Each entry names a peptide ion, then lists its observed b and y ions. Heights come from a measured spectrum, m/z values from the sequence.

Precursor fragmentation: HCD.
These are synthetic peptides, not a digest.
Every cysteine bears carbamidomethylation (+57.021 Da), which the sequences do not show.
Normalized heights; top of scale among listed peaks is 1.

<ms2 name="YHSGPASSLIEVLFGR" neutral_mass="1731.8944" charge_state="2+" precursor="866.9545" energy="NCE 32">
<mass>175.119 232.140 301.130 379.209 388.162 445.183 492.293 591.361 613.273 700.305 720.404 785.423 833.488 900.421 946.572 1013.505 1033.604 1120.636 1142.548 1191.673 1288.726 1345.747 1354.700 1432.779</mass>
<intensity>0.030 0.040 1.000 0.040 0.200 0.050 0.060 0.060 0.020 0.010 0.050 0.160 0.050 0.010 0.040 0.020 0.070 0.080 0.020 0.020 0.140 0.280 0.010 0.590</intensity>
<ann>"y(1)" "y(2)" "b(2)" "y(3)" "b(3)" "b(4)" "y(4)" "y(5)" "b(6)" "b(7)" "y(6)" "y(15)²⁺" "y(7)" "b(9)" "y(8)" "b(10)" "y(9)" "y(10)" "b(11)" "y(11)" "y(12)" "y(13)" "b(13)" "y(14)"</ann>
</ms2>

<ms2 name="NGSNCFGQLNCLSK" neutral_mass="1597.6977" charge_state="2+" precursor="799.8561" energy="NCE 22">
<mass>147.113 172.072 234.145 259.104 347.229 373.147 507.260 533.177 613.786 621.302 670.808 680.246 714.324 734.387 737.267 742.835 862.445 865.326 919.467 978.410 1066.535 1092.453 1226.566 1252.483 1340.609 1365.567 1427.641 1452.599</mass>
<intensity>0.160 0.120 0.430 0.110 0.170 0.200 0.320 0.180 0.090 0.580 0.290 0.140 0.250 0.510 0.040 0.290 0.200 0.100 1.000 0.130 0.570 0.070 0.320 0.050 0.210 0.080 0.040 0.050</intensity>
<ann>"y(1)" "b(2)" "y(2)" "b(3)" "y(3)" "b(4)" "y(4)" "b(5)" "y(10)²⁺" "y(5)" "y(11)²⁺" "b(6)" "y(12)²⁺" "y(6)" "b(7)" "y(13)²⁺" "y(7)" "b(8)" "y(8)" "b(9)" "y(9)" "b(10)" "y(10)" "b(11)" "y(11)" "b(12)" "y(12)" "b(13)"</ann>
</ms2>

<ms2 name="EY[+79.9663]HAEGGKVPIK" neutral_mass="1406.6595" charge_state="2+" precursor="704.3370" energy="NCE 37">
<mass>147.113 260.197 357.250 373.080 456.318 510.138 518.301 526.216 574.742 581.176 631.284 639.816 641.434 698.456 710.218 767.240 824.261 827.499 898.536 952.356 1035.595 1051.424</mass>
<intensity>0.400 0.210 1.000 0.030 0.100 0.460 0.170 0.030 0.040 0.240 0.030 0.040 0.020 0.130 0.220 0.070 0.120 0.120 0.170 0.210 0.030 0.080</intensity>
<ann>"y(1)" "y(2)" "y(3)" "b(2)" "y(4)" "b(3)" "y(10)²⁺" "b(9)²⁺" "b(10)²⁺" "b(4)" "b(11)²⁺" "y(11)²⁺" "y(6)" "y(7)" "b(5)" "b(6)" "b(7)" "y(8)" "y(9)" "b(8)" "y(10)" "b(9)"</ann>
</ms2>

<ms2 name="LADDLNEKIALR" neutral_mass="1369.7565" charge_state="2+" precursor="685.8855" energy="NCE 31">
<mass>175.119 185.128 288.203 300.155 359.240 415.182 422.256 472.324 478.798 528.266 536.311 593.825 600.419 629.344 642.309 729.462 771.352 843.505 899.447 956.589 1012.531 1071.616 1083.568 1186.643 1196.652 1257.680</mass>
<intensity>0.310 0.390 0.140 0.180 0.530 0.480 0.140 0.440 0.400 0.090 0.560 0.960 0.470 1.000 0.050 0.400 0.070 0.910 0.060 0.300 0.100 0.200 0.050 0.490 0.040 0.110</intensity>
<ann>"y(1)" "b(2)" "y(2)" "b(3)" "y(3)" "b(4)" "y(7)²⁺" "y(4)" "y(8)²⁺" "b(5)" "y(9)²⁺" "y(10)²⁺" "y(5)" "y(11)²⁺" "b(6)" "y(6)" "b(7)" "y(7)" "b(8)" "y(8)" "b(9)" "y(9)" "b(10)" "y(10)" "b(11)" "y(11)"</ann>
</ms2>

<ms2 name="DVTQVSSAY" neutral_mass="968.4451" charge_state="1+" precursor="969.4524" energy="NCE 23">
<mass>215.103 316.150 340.150 427.182 444.209 526.251 543.277 630.309 654.309 717.341 755.357 788.378</mass>
<intensity>0.080 0.060 0.020 0.040 0.590 0.300 1.000 0.310 0.090 0.110 0.080 0.380</intensity>
<ann>"b(2)" "b(3)" "y(3)" "y(4)" "b(4)" "y(5)" "b(5)" "b(6)" "y(6)" "b(7)" "y(7)" "b(8)"</ann>
</ms2>